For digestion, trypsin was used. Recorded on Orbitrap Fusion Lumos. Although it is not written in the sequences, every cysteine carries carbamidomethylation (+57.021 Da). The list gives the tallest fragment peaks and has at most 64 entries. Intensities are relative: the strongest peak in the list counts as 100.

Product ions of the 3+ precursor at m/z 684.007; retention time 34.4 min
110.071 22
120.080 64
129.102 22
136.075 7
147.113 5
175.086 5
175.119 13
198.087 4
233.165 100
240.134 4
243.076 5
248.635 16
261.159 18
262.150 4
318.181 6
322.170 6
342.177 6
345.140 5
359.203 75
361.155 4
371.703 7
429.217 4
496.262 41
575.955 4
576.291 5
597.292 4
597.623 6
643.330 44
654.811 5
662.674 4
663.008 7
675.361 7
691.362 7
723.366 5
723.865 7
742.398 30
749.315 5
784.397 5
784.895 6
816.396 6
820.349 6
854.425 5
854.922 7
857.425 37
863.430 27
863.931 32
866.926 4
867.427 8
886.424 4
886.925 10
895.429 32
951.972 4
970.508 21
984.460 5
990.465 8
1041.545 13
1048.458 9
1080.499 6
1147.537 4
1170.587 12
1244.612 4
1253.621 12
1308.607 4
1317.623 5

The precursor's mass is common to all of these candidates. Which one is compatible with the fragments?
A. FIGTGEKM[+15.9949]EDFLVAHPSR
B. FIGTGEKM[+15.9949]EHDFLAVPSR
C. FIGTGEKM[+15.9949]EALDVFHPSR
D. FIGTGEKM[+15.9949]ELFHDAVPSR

Option C.

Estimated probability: 0.99
Explained peaks:
m/z 110.071: H immonium
m/z 120.080: F immonium
m/z 175.119: y1
m/z 233.165: a2
m/z 248.635: y4²⁺
m/z 261.159: b2
m/z 262.150: y2
m/z 318.181: b3
m/z 322.170: y5²⁺
m/z 342.177: y3-NH3
m/z 345.140: int. GTGE
m/z 359.203: y3
m/z 371.703: y6²⁺
m/z 429.217: y7²⁺
m/z 496.262: y4
m/z 597.292: b11²⁺
m/z 643.330: y5
m/z 654.811: b12²⁺
m/z 662.674: precursor-CH4SO³⁺
m/z 663.008: precursor-CH4SO³⁺ M+1
m/z 691.362: y12-CH4SO²⁺
m/z 723.366: y12²⁺
m/z 723.865: y12²⁺ M+1
m/z 742.398: y6
m/z 784.397: y14-CH4SO²⁺
m/z 784.895: y14-CH4SO²⁺ M+1
m/z 816.396: y14²⁺
m/z 857.425: y7
m/z 863.430: y16-CH4SO²⁺
m/z 863.931: y16-CH4SO²⁺ M+1
m/z 866.926: y15²⁺
m/z 867.427: y15²⁺ M+1
m/z 886.424: b16-NH3²⁺
m/z 895.429: y16²⁺
m/z 951.972: y17²⁺
m/z 970.508: y8
m/z 1041.545: y9
m/z 1080.499: b10
m/z 1170.587: y10
m/z 1244.612: b12-CH4SO
m/z 1253.621: y11-CH4SO
m/z 1308.607: b12
m/z 1317.623: y11